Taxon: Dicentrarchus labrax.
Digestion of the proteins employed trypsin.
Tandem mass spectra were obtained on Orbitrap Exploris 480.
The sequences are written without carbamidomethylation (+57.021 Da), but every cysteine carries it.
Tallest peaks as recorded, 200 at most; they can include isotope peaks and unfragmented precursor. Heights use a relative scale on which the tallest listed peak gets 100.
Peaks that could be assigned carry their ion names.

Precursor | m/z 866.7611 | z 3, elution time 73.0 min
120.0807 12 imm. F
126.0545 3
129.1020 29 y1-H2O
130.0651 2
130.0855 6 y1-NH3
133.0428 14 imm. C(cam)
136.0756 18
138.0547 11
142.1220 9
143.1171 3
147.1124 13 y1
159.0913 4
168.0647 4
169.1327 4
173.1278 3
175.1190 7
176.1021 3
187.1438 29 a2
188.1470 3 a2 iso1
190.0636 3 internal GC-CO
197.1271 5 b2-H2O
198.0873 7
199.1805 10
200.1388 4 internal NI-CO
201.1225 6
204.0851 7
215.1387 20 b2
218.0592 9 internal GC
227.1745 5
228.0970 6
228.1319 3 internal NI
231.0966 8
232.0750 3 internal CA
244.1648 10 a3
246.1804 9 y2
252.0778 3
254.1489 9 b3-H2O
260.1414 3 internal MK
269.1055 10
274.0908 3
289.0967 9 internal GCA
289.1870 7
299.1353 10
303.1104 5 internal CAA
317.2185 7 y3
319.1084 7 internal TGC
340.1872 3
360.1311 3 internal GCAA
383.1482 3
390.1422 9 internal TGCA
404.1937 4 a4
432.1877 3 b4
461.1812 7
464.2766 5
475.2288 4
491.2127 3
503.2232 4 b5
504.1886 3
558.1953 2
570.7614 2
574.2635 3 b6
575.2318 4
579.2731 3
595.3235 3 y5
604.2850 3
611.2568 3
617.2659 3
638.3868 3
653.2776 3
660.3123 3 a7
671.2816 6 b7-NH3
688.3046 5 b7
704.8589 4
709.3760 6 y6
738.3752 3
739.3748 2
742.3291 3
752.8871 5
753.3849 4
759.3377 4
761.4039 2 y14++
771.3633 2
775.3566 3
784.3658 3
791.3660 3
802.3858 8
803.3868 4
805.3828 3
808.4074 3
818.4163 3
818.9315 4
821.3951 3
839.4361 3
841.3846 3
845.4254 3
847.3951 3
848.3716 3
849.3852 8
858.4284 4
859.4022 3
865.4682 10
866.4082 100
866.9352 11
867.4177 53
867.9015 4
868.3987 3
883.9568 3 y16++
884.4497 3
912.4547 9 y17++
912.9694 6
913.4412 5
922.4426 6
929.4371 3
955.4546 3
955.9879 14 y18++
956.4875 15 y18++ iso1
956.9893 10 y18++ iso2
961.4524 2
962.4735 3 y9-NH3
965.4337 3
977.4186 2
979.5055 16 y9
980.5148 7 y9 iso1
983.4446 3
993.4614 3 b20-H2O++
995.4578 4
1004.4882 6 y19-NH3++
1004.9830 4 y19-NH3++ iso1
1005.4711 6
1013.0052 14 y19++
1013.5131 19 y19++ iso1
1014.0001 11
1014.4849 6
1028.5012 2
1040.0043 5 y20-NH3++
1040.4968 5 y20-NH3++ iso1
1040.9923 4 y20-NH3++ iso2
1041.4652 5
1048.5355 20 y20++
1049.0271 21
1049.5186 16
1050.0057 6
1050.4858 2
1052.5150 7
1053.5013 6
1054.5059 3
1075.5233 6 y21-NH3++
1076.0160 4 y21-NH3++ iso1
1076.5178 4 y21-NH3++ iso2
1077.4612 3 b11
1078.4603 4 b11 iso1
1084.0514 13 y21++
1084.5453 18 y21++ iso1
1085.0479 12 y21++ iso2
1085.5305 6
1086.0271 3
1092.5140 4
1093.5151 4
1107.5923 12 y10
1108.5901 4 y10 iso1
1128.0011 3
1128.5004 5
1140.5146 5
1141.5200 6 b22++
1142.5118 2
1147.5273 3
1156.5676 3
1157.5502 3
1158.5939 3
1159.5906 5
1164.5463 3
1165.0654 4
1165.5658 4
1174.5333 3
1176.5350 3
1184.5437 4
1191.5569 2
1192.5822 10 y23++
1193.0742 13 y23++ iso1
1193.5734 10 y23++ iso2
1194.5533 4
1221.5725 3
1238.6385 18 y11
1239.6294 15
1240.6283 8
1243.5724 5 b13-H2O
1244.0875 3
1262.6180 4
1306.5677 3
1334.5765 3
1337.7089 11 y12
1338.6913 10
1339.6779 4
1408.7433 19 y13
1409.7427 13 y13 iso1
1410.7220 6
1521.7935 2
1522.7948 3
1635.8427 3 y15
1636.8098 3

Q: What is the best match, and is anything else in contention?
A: ITGCAANSGMNIAVMKNGVNMFAVK [very high]

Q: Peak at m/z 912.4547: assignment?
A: What appears at m/z 912.4547 is y17++, namely the last 17 residues (GMNIAVMKNGVNMFAVK), charge 2+.

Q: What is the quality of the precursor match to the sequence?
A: The calculated value is m/z 866.7602, and the resulting error is +1.1 ppm.

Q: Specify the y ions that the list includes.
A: y1, y2, y3, y5, y6, y9, y10, y11, y12, y13, y14, y15, y16, y17, y18, y19, y20, y21 and y23.

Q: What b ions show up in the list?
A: b2, b4, b5, b6, b7, b11 and b22.